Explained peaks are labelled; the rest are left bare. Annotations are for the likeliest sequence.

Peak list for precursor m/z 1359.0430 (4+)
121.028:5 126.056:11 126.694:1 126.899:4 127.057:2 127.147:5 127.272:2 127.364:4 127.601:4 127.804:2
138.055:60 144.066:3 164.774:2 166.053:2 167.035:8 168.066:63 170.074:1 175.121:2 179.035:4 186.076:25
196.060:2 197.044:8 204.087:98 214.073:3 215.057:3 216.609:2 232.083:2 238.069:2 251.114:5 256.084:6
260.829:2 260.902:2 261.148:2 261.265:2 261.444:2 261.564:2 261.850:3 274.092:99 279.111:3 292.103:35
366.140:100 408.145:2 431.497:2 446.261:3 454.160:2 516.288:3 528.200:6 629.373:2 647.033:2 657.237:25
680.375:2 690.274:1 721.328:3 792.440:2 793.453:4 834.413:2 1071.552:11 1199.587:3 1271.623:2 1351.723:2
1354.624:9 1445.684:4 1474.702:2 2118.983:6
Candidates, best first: not identified
Neutral mass: 5432.143 Da

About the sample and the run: The study's record names Homo sapiens and Trypanosoma cruzi cruzi. For digestion, trypsin was used. Instrument | TripleTOF 6600.